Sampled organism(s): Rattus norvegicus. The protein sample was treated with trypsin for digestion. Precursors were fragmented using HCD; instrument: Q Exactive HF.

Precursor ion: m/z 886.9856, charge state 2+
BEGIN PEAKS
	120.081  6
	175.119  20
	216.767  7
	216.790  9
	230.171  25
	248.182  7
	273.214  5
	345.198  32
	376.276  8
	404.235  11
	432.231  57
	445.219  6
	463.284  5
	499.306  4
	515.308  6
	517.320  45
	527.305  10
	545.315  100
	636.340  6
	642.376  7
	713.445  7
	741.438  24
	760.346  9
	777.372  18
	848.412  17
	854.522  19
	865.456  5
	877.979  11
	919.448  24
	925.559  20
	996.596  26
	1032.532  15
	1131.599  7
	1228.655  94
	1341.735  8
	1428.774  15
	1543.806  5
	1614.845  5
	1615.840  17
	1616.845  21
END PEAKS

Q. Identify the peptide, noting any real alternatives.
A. [TMT6plex]-DSLPVIAAPSMWTR (99%)

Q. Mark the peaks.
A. {"b3": 545.315, "y11": 1228.655, "b2": 432.231, "a3": 517.320, "b1": 345.198, "b8": 996.596, "intact tag": 230.171, "b5": 741.438, "y8": 919.448, "y1": 175.119, "b7": 925.559, "b6": 854.522, "y6": 777.372, "y7": 848.412, "y9": 1032.532, "y13": 1428.774, "a2": 404.235, "prec-H2O^2": 877.979, "b3-H2O": 527.305, "y6-NH3": 760.346, "y12": 1341.735, "y10": 1131.599, "a5": 713.445, "y3-NH3": 445.219}

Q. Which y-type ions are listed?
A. y1, y6, y7, y8, y9, y10, y11, y12 and y13.

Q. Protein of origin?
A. Golgi resident protein GCP60 (Acbd3, Q7TNY6), residues 361 to 374.

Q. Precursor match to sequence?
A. Error +4.1 ppm vs. calculated m/z 886.9820.

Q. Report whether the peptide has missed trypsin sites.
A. None.